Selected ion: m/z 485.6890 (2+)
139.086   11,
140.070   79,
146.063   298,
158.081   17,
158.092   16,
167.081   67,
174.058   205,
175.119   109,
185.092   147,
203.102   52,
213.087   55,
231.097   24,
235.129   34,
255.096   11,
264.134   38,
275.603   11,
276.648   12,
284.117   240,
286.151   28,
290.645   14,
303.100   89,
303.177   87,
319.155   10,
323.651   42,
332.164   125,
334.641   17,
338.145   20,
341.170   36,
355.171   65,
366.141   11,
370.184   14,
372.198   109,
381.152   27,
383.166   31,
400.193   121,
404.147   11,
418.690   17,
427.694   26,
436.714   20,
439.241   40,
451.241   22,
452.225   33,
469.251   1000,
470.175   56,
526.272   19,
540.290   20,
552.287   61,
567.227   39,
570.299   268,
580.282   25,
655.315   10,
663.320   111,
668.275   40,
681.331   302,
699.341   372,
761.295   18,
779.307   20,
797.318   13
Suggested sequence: (ac)-METPS(ph)QR, firm
Monoisotopic mass: 969.3627 Da | Precursor mass error: +0.8 ppm | Share of listed intensity explained: 66% | Cleavages seen: 6 of 6 | Protein: Prelamin-A/C (LMNA, P02545) | Location: 1-7 | Order not fixed by the main ion series: none
Assigned peaks: 146.063 is a1 | 158.092 is y1-NH3 | 174.058 is b1 | 175.119 is y1 | 203.102 is int(ET-CO) | 213.087 is int(ET-H2O) | 231.097 is int(ET) | 235.129 is y4-H3PO4(2+) | 275.603 is y4-NH3(2+) | 284.117 is y4(2+) | 286.151 is y2-NH3 | 303.100 is b2 | 303.177 is y2 | 334.641 is y5(2+) | 372.198 is y3-H3PO4 | 404.147 is b3 | 469.251 is y4-H3PO4 | 470.175 is y3 | 567.227 is y4 | 570.299 is y5-H3PO4 | 668.275 is y5 | 699.341 is y6-H3PO4 | 779.307 is y6-H2O | 797.318 is y6

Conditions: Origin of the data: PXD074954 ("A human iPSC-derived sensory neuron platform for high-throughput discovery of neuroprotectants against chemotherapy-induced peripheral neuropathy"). Sample species: Homo sapiens. The sample: run type: fraction series; extract: Fe-NTA phosphopeptide enrichment; fraction: 1. The digestion used trypsin. Spectra from Orbitrap Ascend, fragmentation method HCD.